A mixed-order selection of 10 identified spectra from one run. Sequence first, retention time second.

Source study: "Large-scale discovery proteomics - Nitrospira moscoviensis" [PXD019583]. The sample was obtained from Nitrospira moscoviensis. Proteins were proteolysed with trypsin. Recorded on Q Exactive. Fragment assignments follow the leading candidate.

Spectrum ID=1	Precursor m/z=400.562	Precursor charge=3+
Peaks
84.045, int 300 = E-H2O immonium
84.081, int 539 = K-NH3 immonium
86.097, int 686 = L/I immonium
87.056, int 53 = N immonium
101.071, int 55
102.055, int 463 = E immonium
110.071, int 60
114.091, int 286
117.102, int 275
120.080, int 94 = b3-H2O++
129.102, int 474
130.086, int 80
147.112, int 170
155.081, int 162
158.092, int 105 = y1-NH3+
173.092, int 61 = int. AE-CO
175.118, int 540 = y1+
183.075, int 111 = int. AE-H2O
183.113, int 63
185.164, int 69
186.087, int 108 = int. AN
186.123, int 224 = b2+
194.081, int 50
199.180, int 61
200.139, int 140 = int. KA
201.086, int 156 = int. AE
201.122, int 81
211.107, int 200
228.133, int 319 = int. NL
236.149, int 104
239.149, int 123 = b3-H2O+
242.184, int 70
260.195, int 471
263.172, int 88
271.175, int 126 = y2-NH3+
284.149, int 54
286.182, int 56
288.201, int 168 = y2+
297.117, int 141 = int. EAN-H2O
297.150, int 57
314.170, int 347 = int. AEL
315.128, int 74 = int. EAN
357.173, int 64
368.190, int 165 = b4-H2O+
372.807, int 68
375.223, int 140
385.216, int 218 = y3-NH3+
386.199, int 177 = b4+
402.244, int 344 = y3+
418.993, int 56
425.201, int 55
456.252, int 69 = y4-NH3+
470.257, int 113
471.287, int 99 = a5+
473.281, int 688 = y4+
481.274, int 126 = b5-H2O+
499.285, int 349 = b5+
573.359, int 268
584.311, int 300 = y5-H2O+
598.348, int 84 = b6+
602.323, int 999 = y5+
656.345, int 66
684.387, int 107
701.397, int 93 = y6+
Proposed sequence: GKAELVEANLR [99%]
Eluted at 27.5 min

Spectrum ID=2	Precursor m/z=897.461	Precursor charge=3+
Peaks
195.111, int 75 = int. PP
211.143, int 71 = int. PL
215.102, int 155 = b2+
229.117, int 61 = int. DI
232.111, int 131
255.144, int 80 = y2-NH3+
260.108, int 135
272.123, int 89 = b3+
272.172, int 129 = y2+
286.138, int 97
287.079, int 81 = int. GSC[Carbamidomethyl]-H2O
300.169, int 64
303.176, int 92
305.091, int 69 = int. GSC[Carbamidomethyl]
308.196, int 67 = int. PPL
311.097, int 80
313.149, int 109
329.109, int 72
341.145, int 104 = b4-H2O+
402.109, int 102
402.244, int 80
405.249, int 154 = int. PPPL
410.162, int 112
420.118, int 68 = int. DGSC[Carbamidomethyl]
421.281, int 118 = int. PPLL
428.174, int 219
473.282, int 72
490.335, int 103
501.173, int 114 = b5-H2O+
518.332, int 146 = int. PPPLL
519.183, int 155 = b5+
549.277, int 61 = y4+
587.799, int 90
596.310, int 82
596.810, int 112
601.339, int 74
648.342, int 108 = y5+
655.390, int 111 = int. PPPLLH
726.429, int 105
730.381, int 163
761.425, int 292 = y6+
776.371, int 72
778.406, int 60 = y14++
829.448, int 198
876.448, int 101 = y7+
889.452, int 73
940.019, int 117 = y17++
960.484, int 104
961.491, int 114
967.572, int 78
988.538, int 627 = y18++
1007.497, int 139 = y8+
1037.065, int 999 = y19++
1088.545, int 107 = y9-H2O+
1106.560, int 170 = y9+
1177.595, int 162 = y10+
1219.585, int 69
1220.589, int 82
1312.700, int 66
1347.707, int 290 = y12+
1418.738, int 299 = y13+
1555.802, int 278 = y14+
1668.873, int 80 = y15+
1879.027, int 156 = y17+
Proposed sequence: VDGSC[Carbamidomethyl]VPPPLLHAGLAVMDIVYNPR [99%]
Eluted at 102.3 min

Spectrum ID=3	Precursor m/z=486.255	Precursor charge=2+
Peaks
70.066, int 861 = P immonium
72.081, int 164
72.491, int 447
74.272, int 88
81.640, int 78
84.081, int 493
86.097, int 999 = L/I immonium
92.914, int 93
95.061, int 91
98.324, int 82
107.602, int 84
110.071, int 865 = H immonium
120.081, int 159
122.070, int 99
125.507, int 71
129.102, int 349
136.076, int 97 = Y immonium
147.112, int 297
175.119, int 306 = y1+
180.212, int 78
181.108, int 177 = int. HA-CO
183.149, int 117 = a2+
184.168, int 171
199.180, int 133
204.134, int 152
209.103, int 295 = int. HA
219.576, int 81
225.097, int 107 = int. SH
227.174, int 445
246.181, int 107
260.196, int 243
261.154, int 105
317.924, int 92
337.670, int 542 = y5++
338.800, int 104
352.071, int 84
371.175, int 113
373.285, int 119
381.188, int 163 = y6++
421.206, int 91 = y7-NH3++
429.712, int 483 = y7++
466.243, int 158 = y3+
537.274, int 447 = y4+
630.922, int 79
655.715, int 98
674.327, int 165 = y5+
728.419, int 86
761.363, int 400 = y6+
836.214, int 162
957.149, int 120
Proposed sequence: LPSHAYQR [99%]
Eluted at 10.3 min

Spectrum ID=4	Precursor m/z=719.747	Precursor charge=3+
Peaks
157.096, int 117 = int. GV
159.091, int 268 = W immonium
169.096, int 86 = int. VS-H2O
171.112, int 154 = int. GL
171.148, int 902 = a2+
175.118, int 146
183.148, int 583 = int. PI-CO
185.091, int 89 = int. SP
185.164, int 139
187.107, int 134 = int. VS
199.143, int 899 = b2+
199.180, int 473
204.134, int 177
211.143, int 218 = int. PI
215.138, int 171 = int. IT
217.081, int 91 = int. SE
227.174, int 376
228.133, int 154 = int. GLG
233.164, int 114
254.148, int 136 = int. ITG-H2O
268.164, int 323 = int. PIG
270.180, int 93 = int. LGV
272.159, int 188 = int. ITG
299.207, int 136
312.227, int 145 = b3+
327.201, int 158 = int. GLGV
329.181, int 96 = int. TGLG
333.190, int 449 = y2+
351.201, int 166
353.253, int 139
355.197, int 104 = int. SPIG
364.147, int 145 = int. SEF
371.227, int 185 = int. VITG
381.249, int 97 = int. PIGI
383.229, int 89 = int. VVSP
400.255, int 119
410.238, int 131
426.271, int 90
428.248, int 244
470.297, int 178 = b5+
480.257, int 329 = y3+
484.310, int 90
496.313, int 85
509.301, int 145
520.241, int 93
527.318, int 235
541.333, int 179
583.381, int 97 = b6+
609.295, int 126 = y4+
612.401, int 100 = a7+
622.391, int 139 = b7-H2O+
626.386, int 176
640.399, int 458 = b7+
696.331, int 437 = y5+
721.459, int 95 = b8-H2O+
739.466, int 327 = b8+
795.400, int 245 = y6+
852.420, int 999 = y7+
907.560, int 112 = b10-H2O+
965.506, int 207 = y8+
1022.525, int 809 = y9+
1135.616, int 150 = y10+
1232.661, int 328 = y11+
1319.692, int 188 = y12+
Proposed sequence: VVITGLGVVSPIGIGVSEFWK [99%]
Eluted at 103.1 min

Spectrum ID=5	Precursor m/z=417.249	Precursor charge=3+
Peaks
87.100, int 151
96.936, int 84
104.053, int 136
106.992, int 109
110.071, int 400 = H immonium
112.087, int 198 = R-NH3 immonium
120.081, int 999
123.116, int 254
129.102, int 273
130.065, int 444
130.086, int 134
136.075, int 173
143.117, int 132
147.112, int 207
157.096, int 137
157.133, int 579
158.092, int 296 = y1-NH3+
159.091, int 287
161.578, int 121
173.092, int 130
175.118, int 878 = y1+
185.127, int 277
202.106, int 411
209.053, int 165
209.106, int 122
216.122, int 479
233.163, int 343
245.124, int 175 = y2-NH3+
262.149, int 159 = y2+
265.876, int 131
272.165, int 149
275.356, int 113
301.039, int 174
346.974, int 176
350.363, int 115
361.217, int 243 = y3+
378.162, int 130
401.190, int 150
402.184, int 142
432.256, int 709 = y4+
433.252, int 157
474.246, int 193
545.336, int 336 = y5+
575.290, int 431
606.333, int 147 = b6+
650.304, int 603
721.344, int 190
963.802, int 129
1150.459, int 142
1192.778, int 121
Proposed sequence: LNHAGLVLAVSR [99%]
Eluted at 37.9 min

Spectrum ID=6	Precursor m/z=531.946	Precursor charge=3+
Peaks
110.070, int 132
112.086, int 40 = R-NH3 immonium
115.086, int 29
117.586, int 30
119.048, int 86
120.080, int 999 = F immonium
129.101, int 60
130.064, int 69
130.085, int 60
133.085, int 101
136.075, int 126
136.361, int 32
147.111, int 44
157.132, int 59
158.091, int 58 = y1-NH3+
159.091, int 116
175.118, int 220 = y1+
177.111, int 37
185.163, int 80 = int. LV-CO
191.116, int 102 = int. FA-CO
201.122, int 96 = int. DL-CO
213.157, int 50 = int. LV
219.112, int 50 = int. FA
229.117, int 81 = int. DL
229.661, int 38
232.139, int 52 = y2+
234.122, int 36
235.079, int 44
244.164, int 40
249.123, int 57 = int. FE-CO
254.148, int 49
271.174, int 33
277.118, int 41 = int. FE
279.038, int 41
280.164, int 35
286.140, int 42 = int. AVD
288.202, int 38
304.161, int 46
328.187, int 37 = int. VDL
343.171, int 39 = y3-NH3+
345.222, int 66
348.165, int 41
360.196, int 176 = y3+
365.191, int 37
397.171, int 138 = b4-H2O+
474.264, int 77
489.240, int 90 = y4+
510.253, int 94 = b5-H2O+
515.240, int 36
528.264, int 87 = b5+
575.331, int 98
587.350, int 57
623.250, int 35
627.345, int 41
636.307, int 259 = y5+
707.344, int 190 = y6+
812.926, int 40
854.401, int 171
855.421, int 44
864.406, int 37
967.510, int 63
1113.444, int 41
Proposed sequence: EAVDLVLFAFEQGR [99%]
Eluted at 101.1 min

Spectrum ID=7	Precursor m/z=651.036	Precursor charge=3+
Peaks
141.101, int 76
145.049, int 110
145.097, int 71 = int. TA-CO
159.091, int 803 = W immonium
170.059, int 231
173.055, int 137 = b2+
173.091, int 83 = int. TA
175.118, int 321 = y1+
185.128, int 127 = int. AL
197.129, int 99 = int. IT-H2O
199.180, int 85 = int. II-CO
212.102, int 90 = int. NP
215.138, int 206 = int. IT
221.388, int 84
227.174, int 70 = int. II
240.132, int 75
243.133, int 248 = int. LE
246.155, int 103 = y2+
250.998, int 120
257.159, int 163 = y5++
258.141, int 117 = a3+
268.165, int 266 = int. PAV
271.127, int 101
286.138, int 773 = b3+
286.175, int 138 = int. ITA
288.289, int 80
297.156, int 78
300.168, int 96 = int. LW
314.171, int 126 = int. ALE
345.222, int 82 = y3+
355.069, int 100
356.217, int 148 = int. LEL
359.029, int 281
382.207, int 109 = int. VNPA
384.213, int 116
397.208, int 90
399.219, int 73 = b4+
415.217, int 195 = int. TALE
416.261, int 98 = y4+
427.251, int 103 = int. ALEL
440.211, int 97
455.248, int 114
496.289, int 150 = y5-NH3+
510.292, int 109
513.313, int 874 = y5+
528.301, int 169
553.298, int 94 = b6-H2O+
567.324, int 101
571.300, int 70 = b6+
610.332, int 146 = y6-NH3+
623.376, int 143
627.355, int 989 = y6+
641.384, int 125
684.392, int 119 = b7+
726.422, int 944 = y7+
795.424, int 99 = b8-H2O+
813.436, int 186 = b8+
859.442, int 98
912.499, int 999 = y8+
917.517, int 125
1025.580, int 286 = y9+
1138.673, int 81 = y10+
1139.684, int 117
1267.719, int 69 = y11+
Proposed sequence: DGIITALELLWVNPAVAR [99%]
Eluted at 107.1 min

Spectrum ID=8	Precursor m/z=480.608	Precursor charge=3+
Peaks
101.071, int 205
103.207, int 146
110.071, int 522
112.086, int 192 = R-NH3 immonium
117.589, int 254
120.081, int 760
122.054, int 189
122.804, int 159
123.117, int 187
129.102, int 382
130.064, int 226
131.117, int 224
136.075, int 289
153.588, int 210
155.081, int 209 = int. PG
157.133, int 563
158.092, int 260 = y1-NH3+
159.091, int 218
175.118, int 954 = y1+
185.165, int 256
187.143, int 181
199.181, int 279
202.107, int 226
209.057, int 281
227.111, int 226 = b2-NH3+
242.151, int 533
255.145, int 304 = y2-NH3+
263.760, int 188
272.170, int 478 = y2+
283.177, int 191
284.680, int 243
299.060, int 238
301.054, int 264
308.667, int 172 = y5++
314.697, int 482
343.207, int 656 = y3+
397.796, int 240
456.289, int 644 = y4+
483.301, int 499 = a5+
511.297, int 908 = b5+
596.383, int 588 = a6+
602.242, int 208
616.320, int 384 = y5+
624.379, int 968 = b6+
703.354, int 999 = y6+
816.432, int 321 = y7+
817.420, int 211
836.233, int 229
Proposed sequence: SRPGIILSC[Carbamidomethyl]LAPR [99%]
Eluted at 52.3 min

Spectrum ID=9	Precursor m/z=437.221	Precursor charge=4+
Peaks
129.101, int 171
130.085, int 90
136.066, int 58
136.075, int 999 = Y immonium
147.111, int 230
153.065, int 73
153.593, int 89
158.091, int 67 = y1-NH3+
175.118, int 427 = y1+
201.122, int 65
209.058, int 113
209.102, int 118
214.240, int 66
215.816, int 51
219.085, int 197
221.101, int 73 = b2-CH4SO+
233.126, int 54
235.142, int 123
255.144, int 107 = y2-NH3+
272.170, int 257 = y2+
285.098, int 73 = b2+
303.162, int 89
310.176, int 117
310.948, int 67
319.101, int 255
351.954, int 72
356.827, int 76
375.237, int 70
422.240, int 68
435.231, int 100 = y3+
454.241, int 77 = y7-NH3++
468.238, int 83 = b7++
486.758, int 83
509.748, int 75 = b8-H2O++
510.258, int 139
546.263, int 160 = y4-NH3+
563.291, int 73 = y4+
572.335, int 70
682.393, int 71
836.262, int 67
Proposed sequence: HM[Oxidation]FHRPITFQYPR [99%]
Eluted at 41.7 min

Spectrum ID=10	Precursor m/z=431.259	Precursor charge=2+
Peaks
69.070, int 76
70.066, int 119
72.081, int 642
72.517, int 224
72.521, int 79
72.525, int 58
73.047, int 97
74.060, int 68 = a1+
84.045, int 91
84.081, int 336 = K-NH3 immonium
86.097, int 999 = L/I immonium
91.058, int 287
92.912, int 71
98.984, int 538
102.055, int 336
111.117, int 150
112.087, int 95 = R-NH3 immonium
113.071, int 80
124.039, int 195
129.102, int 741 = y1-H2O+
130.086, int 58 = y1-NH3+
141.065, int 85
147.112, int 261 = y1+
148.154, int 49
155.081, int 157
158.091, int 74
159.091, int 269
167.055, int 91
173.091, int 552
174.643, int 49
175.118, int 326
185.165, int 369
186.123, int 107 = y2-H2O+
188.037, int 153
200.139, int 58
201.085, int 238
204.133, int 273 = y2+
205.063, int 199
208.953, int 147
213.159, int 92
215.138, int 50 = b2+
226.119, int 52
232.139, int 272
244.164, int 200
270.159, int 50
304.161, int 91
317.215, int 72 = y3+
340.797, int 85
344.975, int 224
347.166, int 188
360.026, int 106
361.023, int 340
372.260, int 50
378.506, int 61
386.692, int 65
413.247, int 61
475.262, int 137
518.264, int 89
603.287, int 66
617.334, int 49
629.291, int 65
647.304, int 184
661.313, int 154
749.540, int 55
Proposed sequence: TISRSLGK [95%]
Eluted at 4.1 min